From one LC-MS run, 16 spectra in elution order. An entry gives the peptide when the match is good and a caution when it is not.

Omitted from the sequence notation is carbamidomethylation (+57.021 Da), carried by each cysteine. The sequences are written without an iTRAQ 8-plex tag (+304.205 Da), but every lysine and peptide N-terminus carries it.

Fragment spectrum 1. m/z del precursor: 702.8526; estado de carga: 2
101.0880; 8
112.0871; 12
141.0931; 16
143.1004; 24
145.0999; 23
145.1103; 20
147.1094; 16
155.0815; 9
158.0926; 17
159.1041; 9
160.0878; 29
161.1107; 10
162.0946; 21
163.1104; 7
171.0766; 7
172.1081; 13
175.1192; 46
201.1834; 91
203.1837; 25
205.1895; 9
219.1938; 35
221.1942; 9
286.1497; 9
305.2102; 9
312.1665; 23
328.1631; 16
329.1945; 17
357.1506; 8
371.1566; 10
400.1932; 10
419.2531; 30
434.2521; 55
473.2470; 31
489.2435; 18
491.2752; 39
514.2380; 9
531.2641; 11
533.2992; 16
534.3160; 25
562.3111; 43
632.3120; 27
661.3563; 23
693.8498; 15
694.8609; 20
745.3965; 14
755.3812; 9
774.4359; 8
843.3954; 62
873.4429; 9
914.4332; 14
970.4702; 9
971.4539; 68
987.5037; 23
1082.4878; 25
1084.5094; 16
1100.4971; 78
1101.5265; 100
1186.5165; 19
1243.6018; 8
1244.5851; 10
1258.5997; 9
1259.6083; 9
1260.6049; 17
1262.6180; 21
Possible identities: {"EGAP[Oxidation]GAEGSPGR": "more likely than not, 65%"}
Assignments: 971.45 [y11] | 843.40 [y9] | 434.25 [b1] | 175.12 [y1] | 562.31 [b3] | 491.28 [b2] | 473.25 [y5] | 534.32 [a3] | 312.17 [y3-NH3] | 158.09 [y1-NH3] | 329.19 [y3] | 328.16 [y7-H2O^2] | 693.85 [precursor-H2O^2] | 914.43 [y10] | 112.09 [imm R-NH3] | 371.16 [internal-P[Oxidation]GAE] | 305.21 [cleaved tag]

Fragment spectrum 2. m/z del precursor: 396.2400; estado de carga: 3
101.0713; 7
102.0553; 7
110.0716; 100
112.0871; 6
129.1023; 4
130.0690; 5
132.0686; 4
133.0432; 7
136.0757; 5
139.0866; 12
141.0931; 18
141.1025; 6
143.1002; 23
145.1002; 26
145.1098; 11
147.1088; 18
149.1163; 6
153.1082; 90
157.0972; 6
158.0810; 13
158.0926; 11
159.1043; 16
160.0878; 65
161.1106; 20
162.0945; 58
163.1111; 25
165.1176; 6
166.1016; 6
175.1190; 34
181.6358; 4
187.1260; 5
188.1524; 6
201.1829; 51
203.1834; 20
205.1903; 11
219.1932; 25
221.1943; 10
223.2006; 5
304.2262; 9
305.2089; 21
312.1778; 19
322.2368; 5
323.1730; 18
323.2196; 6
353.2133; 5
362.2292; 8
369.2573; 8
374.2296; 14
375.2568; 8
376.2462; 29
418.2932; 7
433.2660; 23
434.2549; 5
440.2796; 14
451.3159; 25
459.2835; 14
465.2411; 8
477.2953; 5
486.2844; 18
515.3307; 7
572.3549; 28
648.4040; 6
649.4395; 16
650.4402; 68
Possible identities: {"ATHGGLGLR isolated at M+1": "more likely than not, 65%"}
Assignments: 110.07 [imm H] | 175.12 [y1] | 376.25 [b1] | 572.35 [y6] | 459.28 [b2-H2O] | 158.09 [y1-NH3] | 515.33 [y5] | 112.09 [imm R-NH3] | 477.30 [b2]

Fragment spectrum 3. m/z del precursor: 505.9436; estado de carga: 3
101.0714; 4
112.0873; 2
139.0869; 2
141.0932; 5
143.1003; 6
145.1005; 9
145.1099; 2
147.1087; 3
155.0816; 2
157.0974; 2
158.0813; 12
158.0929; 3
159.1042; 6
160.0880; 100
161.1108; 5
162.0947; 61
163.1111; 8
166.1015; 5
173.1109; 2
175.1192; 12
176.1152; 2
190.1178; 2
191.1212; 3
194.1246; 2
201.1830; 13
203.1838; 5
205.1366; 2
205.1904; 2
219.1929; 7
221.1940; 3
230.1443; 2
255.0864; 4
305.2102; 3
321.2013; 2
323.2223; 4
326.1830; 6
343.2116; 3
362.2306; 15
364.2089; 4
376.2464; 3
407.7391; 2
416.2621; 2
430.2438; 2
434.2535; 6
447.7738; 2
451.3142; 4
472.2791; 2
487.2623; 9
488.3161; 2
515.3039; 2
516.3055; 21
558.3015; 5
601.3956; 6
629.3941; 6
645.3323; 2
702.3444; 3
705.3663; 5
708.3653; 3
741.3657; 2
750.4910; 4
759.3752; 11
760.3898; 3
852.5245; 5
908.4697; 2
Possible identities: {"GPGLQGGSAGSPAR": "almost certain, 99%"}
Assignments: 516.31 [b3] | 362.23 [b1] | 175.12 [y1] | 759.38 [y9] | 487.26 [y5] | 326.18 [y3-NH3] | 629.39 [b4] | 601.40 [a4] | 558.30 [y6] | 101.07 [imm Q] | 305.21 [cleaved tag] | 343.21 [y3] | 702.34 [y8] | 158.09 [y1-NH3] | 645.33 [y7] | 430.24 [y4] | 741.37 [y9-H2O] | 112.09 [imm R-NH3] | 488.32 [a3]

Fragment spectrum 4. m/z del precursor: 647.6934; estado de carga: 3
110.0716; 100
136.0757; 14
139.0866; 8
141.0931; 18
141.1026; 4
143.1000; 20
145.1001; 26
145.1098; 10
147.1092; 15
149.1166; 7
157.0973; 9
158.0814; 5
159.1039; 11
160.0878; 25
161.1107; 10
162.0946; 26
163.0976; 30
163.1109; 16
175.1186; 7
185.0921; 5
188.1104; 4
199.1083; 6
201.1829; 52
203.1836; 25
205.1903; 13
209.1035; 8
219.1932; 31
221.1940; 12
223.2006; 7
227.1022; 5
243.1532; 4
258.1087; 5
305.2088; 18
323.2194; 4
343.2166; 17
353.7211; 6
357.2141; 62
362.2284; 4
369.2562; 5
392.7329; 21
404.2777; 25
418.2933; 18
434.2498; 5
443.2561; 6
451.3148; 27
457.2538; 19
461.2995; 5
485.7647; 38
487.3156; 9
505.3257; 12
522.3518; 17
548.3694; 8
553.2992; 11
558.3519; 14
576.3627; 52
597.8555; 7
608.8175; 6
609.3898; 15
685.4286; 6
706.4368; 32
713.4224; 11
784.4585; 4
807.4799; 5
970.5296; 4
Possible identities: {"VTAHAEGYTPSAK isolated at M+1": "almost certain, 99%"}
Assignments: 110.07 [imm H] | 357.21 [b4^2] | 576.36 [b3] | 485.76 [b7^2] | 706.44 [y4] | 451.31 [y1] | 404.28 [b1] | 392.73 [b5^2] | 457.25 [b6^2] | 305.21 [cleaved tag] | 522.35 [y2] | 609.39 [y3] | 558.35 [b3-H2O] | 136.08 [imm Y] | 505.33 [b2] | 713.42 [b4] | 487.32 [b2-H2O] | 157.10 [internal-PS-CO] | 209.10 [internal-AH] | 548.37 [a3] | 608.82 [b9-H2O^2] | 685.43 [a4] | 353.72 [y4^2] | 199.11 [internal-TP] | 258.11 [internal-AEG] | 807.48 [y5] | 185.09 [internal-PS] | 784.46 [b5] | 970.53 [b7]

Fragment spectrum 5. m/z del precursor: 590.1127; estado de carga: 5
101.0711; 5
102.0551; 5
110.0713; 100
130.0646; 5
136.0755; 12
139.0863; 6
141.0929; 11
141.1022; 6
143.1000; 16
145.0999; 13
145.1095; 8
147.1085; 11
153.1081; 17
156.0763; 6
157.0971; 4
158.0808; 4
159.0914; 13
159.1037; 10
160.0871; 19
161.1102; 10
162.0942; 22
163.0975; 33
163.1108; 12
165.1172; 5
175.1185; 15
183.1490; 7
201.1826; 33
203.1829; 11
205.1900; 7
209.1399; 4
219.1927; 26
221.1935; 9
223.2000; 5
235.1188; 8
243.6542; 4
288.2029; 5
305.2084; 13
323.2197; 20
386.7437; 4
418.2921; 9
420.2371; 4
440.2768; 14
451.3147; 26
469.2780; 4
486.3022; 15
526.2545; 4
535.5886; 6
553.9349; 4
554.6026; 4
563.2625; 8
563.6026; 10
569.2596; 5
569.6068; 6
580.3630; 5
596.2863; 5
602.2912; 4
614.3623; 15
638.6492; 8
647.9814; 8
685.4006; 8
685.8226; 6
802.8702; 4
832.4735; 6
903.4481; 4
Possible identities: {"CTYRPAMEGPHTVHVAFAGAPITR isolated at M+3": "about even, 60%"}
Assignments: 110.07 [imm H] | 175.12 [y1] | 614.36 [y6] | 486.30 [y4] | 136.08 [imm Y] | 647.98 [b14^3] | 685.40 [y7] | 832.47 [y8] | 535.59 [b11^3] | 685.82 [b9^2] | 102.06 [imm E] | 602.29 [b13^3] | 469.28 [y4-NH3] | 802.87 [b11^2] | 243.65 [y4^2]

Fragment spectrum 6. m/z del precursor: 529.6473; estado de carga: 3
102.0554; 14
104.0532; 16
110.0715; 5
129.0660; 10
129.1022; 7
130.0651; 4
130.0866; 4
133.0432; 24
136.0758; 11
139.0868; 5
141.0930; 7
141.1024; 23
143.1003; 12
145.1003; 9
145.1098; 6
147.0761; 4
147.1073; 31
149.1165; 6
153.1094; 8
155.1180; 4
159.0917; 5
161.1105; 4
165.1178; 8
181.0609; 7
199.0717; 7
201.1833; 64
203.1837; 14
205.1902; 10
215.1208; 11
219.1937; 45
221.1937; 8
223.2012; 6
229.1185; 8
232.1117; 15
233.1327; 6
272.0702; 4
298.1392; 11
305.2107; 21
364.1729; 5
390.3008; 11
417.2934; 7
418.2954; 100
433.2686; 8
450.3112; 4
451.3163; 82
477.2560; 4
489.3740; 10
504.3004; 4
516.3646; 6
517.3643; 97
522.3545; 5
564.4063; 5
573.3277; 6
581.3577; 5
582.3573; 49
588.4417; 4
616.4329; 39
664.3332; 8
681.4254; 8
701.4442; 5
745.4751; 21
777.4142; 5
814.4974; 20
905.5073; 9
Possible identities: {"LVVECVMK isolated at M+1": "almost certain, 99%"}
Assignments: 418.30 [b1] | 517.36 [b2] | 451.32 [y1] | 582.36 [y2] | 616.43 [b3] | 133.04 [imm C(cam)] | 305.21 [cleaved tag] | 745.48 [b4] | 104.05 [imm M] | 102.06 [imm E] | 390.30 [a1] | 489.37 [a2] | 905.51 [b5] | 229.12 [internal-VE] | 681.43 [y3] | 588.44 [a3]

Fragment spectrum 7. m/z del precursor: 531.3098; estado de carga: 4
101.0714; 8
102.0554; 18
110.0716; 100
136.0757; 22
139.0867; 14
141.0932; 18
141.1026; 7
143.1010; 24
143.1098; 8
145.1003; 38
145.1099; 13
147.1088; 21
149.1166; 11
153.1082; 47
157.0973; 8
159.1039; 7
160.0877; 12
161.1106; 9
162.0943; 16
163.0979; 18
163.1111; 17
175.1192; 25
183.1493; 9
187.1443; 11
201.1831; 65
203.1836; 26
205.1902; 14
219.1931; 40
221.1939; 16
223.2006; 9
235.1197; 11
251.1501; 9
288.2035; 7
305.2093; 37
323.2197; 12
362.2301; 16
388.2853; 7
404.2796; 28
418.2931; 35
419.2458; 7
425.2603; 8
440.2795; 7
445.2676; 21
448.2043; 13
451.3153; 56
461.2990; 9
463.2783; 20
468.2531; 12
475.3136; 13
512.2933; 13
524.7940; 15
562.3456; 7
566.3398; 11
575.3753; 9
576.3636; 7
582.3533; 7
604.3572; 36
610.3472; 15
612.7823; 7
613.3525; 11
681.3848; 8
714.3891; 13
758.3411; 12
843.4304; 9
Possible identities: {"IGEIKEETTSHLR isolated at M+1": "almost certain, 99%"}
Assignments: 110.07 [imm H] | 604.36 [b3] | 418.29 [b1] | 175.12 [y1] | 102.06 [imm E] | 714.39 [y6] | 475.31 [b2] | 512.29 [y4] | 613.35 [y5] | 575.38 [b5^2] | 843.43 [y7] | 425.26 [y3] | 288.20 [y2] | 576.36 [a3]

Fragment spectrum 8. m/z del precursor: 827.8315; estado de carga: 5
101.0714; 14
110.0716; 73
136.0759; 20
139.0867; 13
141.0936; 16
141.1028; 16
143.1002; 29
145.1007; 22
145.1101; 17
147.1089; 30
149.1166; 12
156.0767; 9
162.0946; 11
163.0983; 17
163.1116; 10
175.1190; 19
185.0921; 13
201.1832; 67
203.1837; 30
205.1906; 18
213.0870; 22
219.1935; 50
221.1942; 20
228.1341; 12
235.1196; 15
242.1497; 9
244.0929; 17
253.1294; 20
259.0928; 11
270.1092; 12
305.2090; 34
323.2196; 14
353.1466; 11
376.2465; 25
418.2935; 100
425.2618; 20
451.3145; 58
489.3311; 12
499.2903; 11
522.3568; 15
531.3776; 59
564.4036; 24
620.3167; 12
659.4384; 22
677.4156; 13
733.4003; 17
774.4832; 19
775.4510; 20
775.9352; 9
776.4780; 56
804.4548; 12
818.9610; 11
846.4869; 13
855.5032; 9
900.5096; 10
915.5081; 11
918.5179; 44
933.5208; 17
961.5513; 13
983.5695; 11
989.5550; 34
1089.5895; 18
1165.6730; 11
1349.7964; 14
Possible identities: {"LLQDSGAPDGTLNIIHGQHEAVNFICDHPDIK isolated at M+2": "more likely than not, 75%", "LLQDSGAPDGTLN[Deamidated]IIHGQHEAVNFICDHPDIK isolated at M+1": "less likely, 5%", "LLQDSGAPDGTLNIIHGQHEAVN[Deamidated]FICDHPDIK isolated at M+1": "less likely, 5%"}
Assignments, assuming the first: 418.29 [b1] | 110.07 [imm H] | 531.38 [b2] | 451.31 [y1] | 776.48 [y4] | 918.52 [b6] | 989.56 [b7] | 305.21 [cleaved tag] | 564.40 [y2] | 659.44 [b3] | 101.07 [imm Q] | 270.11 [internal-PDG] | 900.51 [b6-H2O]

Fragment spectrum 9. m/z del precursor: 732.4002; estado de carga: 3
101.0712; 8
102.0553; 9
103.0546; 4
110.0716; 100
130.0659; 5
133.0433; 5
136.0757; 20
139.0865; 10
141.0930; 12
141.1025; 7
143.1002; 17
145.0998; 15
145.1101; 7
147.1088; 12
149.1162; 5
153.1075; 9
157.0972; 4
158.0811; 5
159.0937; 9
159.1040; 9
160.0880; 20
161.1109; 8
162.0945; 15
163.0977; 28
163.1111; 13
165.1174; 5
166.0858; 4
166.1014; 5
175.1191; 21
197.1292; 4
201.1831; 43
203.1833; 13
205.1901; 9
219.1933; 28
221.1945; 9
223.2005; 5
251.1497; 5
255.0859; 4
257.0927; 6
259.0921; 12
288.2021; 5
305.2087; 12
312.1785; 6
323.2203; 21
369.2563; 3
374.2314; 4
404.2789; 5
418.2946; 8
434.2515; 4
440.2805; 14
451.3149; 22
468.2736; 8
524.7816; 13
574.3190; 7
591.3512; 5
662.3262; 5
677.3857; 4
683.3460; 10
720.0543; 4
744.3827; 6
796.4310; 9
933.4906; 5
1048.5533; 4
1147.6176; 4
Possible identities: {"TRDELEVIHLIEEHR isolated at M+2": "highly likely, 85%"}
Assignments: 110.07 [imm H] | 175.12 [y1] | 524.78 [b6^2] | 683.35 [y5] | 102.06 [imm E] | 796.43 [y6] | 574.32 [b7^2] | 312.18 [y2] | 933.49 [y7] | 677.39 [b3] | 1147.62 [b7] | 1048.55 [b6]

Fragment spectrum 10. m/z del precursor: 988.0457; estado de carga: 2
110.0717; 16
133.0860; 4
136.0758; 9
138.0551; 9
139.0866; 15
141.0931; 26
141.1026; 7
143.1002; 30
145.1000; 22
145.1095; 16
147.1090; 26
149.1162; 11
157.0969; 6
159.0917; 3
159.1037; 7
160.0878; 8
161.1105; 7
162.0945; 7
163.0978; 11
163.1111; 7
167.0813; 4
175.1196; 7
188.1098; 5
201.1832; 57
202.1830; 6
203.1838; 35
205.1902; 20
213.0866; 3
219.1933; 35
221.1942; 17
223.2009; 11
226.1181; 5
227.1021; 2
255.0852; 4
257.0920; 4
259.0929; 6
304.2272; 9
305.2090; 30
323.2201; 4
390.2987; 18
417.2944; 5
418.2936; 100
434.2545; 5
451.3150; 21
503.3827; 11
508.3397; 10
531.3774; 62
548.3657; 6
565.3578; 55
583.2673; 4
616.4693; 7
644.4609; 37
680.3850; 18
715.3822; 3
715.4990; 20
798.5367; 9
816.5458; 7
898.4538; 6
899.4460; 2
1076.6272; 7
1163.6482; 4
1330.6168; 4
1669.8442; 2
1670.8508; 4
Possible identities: {"LLLATMESMN[Deamidated]GGK isolated at M+1": "highly likely, 90%"}
Assignments: 418.29 [b1] | 531.38 [b2] | 565.36 [y3] | 644.46 [b3] | 305.21 [cleaved tag] | 451.32 [y1] | 715.50 [b4] | 680.39 [y4] | 390.30 [a1] | 503.38 [a2] | 508.34 [y2] | 798.54 [b5-H2O] | 616.47 [a3] | 1076.63 [b7] | 816.55 [b5] | 898.45 [y6] | 1330.62 [y10] | 1163.65 [b8]

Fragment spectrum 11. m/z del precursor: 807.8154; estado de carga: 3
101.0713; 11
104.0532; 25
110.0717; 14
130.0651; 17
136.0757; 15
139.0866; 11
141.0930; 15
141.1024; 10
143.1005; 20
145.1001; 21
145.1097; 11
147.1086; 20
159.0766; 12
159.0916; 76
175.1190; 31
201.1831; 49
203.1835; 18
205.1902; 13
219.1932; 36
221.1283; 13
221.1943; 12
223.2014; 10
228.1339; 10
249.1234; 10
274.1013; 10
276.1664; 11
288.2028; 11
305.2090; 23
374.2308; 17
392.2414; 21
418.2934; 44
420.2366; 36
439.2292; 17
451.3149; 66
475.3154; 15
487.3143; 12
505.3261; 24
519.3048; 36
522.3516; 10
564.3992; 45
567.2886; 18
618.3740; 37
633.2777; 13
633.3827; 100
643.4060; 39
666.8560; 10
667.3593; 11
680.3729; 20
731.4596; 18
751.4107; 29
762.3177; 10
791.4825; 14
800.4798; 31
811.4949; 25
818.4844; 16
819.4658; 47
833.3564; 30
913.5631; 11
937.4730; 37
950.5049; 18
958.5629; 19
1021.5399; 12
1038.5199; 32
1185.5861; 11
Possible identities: {"IGPAPAFTGDTIALNIIK isolated at M+1": "highly likely, 85%"}
Assignments: 451.31 [y1] | 564.40 [y2] | 418.29 [b1] | 643.41 [b4] | 811.49 [b6] | 305.21 [cleaved tag] | 958.56 [b7] | 475.32 [b2]

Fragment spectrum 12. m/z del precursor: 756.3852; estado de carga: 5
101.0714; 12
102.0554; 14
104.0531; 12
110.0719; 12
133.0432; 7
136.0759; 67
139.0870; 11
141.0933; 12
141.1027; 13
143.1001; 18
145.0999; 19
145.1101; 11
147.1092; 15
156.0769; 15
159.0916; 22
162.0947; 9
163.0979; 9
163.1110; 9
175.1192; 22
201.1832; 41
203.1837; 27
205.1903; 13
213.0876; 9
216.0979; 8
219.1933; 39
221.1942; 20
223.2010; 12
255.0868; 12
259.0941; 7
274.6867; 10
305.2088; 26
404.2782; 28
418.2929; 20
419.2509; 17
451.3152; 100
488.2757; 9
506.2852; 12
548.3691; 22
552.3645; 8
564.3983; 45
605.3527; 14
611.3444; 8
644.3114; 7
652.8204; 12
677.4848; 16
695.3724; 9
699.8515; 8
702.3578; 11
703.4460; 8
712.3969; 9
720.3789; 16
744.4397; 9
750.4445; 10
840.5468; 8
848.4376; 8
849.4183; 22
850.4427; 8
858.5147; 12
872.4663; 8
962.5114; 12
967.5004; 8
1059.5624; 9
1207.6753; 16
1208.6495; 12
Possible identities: {"NSVDELNNNVEAVSQTSSSSFQYMYLLK isolated at M+2": "highly likely, 85%"}
Assignments: 451.32 [y1] | 136.08 [imm Y] | 564.40 [y2] | 305.21 [cleaved tag] | 849.42 [b5] | 419.25 [b1] | 720.38 [b4] | 677.48 [y3] | 102.06 [imm E] | 605.35 [b3] | 962.51 [b6] | 101.07 [imm Q] | 104.05 [imm M] | 506.29 [b2] | 488.28 [b2-H2O] | 840.55 [y4]

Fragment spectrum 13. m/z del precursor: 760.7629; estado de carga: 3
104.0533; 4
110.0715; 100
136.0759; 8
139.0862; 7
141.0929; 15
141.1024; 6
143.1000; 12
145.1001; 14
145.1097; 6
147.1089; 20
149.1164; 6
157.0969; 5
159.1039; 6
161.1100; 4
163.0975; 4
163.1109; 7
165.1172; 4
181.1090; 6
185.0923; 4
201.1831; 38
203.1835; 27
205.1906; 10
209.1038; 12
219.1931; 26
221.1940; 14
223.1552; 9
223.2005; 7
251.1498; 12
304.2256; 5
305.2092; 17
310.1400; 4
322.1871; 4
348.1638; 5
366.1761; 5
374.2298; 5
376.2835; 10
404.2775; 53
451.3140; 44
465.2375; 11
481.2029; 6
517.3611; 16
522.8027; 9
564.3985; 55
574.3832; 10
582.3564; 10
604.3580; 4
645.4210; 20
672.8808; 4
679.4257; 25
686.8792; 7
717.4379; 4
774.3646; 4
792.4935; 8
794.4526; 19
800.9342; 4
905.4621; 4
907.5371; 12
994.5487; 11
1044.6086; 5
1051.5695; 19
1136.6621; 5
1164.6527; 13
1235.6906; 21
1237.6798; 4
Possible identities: unknown

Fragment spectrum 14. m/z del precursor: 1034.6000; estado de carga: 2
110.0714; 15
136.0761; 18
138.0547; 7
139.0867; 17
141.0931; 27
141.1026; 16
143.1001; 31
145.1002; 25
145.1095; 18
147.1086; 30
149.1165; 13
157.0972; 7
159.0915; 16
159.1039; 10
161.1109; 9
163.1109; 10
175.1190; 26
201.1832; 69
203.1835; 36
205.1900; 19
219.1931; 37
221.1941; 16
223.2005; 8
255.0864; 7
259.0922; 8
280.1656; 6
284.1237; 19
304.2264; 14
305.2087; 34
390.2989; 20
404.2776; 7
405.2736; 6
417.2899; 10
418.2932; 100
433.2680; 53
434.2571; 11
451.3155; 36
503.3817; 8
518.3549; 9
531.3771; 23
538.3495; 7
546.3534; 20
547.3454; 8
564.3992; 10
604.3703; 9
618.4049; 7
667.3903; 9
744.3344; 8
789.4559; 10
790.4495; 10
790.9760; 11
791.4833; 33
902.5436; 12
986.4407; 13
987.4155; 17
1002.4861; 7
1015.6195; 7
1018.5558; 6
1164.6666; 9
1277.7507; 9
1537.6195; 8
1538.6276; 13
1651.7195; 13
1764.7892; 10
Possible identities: {"QLWGLLIEETEK isolated at M+1": "almost certain, 99%"}
Assignments: 433.27 [b1] | 451.32 [y1] | 305.21 [cleaved tag] | 546.35 [b2] | 159.09 [imm W] | 902.54 [b5] | 789.46 [b4] | 518.35 [a2] | 1015.62 [b6] | 405.27 [a1]

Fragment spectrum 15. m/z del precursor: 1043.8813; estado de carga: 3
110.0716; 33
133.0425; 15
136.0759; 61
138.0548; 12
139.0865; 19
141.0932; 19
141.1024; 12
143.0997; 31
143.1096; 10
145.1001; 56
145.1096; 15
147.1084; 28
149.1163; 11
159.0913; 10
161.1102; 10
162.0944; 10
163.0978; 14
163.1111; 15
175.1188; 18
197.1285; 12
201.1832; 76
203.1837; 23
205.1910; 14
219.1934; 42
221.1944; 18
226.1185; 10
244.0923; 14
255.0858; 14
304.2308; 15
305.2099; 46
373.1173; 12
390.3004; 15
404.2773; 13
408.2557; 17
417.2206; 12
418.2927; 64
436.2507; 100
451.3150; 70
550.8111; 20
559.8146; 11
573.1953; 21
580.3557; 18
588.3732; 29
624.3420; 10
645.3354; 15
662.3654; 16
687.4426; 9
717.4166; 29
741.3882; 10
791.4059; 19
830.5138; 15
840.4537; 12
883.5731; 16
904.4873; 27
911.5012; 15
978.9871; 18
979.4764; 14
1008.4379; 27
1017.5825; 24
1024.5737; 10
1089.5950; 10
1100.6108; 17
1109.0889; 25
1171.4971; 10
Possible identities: {"IEDELITFVCETASATCPVVHK isolated at M+2": "highly likely, 90%"}
Assignments: 451.32 [y1] | 418.29 [b1] | 305.21 [cleaved tag] | 110.07 [imm H] | 588.37 [y2] | 904.49 [b5] | 1017.58 [b6] | 791.41 [b4] | 1100.61 [b7-H2O] | 883.57 [y5] | 662.37 [b3] | 133.04 [imm C(cam)] | 390.30 [a1] | 687.44 [y3]

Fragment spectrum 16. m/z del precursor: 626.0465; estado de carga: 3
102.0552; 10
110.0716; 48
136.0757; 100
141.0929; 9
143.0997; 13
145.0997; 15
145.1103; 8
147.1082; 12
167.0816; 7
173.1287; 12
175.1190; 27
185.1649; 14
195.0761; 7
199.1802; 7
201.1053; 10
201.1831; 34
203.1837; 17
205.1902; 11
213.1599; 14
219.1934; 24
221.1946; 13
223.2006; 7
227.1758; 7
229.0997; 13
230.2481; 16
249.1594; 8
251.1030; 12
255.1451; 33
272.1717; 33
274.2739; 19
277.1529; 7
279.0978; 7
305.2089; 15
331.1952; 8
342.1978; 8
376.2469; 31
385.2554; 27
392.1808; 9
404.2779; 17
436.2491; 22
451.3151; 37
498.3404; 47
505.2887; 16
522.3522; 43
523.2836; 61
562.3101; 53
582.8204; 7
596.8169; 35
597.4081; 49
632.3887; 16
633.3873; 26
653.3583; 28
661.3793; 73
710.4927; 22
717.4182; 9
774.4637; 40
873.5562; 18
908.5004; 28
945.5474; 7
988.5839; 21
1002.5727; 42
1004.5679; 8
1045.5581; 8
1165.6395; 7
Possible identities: {"AEGVLLDYLVLLPR isolated at M+1": "almost certain, 99%"}
Assignments: 136.08 [imm Y] | 661.38 [b4] | 562.31 [b3] | 597.41 [y5] | 498.34 [y4] | 1002.57 [b7] | 774.46 [b5] | 272.17 [y2] | 255.15 [y2-NH3] | 376.25 [b1] | 385.26 [y3] | 175.12 [y1] | 633.39 [a4] | 710.49 [y6] | 988.58 [y8] | 873.56 [y7] | 505.29 [b2] | 213.16 [internal-VL] | 185.16 [internal-VL-CO] | 251.10 [internal-DY-CO] | 102.06 [imm E] | 392.18 [internal-LDY] | 249.16 [internal-YL-CO] | 199.18 [internal-LL-CO] | 279.10 [internal-DY] | 277.15 [internal-YL] | 1165.64 [b8] | 227.18 [internal-LL]

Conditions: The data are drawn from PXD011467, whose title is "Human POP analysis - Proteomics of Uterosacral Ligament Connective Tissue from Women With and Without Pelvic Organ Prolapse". Sample: Homo sapiens. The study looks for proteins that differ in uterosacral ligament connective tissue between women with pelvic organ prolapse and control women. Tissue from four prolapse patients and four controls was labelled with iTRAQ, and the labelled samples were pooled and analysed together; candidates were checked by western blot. Enzymatic digestion was performed using trypsin. Instrument: Q Exactive.